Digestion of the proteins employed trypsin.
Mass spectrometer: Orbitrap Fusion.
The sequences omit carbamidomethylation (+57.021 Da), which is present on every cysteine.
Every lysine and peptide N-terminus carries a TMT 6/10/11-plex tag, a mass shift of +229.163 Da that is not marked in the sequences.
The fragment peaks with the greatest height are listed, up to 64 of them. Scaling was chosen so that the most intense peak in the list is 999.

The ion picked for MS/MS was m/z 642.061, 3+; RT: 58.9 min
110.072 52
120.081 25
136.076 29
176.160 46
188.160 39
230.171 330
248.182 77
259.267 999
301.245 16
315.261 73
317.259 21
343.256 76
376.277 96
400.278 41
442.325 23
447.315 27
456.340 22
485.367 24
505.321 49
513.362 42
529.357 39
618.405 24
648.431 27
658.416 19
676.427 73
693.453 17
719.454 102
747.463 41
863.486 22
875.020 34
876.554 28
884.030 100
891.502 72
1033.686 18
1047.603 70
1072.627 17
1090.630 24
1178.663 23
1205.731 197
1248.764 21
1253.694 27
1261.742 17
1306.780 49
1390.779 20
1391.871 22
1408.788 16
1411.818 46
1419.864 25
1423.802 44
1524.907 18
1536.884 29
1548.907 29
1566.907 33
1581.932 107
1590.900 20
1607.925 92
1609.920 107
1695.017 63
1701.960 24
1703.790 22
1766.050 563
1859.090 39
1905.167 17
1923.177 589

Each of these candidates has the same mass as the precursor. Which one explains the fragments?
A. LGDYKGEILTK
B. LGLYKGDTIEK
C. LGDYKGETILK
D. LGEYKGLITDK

B, peptide LGLYKGDTIEK. b and y ions matched in the spectrum: 6 for A, 18 for B, 6 for C and 6 for D.

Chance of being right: 99%
Matched peaks: imm. Y = 136.08, cleaved tag = 230.17, a1 = 315.26, b1 = 343.26, y1 = 376.28, b2 = 400.28, a3 = 485.37, y2 = 505.32, b3 = 513.36, y3 = 618.41, a4 = 648.43, b4-H2O = 658.42, b4 = 676.43, y4 = 719.45, y6 = 891.50, b5 = 1033.69, b7 = 1205.73, y7 = 1248.76, b8 = 1306.78, a9 = 1391.87, y8 = 1411.82, b9 = 1419.86, y9 = 1524.91, b10 = 1548.91, y10 = 1581.93